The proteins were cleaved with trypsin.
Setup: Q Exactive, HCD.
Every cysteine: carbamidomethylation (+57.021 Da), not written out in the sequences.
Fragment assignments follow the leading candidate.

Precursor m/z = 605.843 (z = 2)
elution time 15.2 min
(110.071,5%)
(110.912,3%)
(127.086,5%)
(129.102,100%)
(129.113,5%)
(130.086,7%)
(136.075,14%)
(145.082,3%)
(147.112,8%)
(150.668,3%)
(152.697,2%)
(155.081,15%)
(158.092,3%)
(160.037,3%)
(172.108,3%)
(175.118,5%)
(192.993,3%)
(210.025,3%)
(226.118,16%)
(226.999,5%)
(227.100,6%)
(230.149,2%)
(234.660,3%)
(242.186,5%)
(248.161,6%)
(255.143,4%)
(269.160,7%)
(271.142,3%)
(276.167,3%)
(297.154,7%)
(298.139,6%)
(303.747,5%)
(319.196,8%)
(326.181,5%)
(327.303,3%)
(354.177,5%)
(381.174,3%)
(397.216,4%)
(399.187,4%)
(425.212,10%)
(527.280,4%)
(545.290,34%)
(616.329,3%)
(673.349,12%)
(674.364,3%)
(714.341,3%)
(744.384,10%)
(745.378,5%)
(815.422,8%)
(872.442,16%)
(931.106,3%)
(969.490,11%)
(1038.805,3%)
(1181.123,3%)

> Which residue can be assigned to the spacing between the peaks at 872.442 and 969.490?
A residue mass of 97.053, that of proline (P), matches the observed gap of 97.048.

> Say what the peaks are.
147.112 y1, 248.161 y2, 319.196 y3, 545.290 y5, 616.329 y6, 673.349 y7, 744.384 y8, 815.422 y9, 872.442 y10, 969.490 y11, 242.186 b2, 129.102 y1-H2O, 130.086 y1-NH3, 230.149 y2-H2O, 527.280 y5-H2O, 226.118 internal PGA, 297.154 internal PGAA, 298.139 internal APE, 354.177 internal PGAAG, 399.187 internal PEAT, 425.212 internal PGAAGA

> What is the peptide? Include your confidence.
LKPGAAGAPEATK
Match confidence: very high

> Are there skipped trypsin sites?
Zero missed sites.

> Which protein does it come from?
Transient receptor potential protein (trp, P19334), residues 1125 to 1137.

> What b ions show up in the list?
b2.

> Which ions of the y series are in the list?
y1, y2, y3, y5, y6, y7, y8, y9, y10 and y11.